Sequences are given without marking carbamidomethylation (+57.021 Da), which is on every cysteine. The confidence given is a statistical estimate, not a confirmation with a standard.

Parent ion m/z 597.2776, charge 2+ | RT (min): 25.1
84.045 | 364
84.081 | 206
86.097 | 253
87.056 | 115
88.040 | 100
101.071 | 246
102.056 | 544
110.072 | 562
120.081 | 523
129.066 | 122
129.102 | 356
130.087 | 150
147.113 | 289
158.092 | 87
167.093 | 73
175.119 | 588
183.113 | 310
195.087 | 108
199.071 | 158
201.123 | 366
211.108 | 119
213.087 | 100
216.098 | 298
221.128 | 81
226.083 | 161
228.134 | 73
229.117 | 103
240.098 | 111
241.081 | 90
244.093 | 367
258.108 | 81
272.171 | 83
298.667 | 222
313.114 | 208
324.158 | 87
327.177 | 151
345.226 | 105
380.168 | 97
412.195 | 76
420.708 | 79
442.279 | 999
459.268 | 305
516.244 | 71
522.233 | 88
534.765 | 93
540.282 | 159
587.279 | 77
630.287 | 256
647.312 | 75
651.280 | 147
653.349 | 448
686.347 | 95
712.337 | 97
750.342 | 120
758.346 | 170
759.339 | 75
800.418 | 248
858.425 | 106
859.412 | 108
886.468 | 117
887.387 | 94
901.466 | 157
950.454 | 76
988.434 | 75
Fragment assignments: 147.11 -> y1 +K, 522.23 -> y4 +NM[Oxidation]N, 651.28 -> y5 +E, 750.34 -> y6 +V, 950.45 -> y8 +SL, 244.09 -> b2 +NE, 129.10 -> y1-H2O, 130.09 -> y1-NH3, 587.28 -> y5-CH4SO, 686.35 -> y6-CH4SO, 886.47 -> y8-CH4SO, 226.08 -> b2-H2O, 313.11 -> b3-H2O, 87.06 -> a1, 216.10 -> a2, 84.05 -> immonium E-H2O, 84.08 -> immonium K-NH3, 86.10 -> immonium L/I, 102.06 -> immonium E
Proposed peptides:
1) NESLVENM[Oxidation]NK: 0.99
Modified residues: oxidation on M8 | Formula: C47H80N14O20S | Error: +1.0 ppm | Backbone bonds with an ion: 5 of 9 | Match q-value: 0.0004 | Protein: Uncharacterized protein B0035.15 (B0035.15, Q17439) | Organism: Caenorhabditis elegans | Observed mass: 1192.541 Da
Probable second peptide in the scan: ERETNQETFGHNAVR/3 at m/z 596.62, with 175.12 -> y1, 345.23 -> y3, 459.27 -> y4, 516.24 -> b4, 630.29 -> b5, 653.35 -> y6, 758.35 -> b6, 800.42 -> y7, 887.39 -> b7, 901.47 -> y8, 988.43 -> b8

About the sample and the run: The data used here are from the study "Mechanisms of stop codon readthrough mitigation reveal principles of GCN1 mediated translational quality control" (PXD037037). The study's record names Caenorhabditis elegans and Homo sapiens. Protease for the digest: trypsin. The spectra come from Q Exactive HF, and fragmentation was by HCD.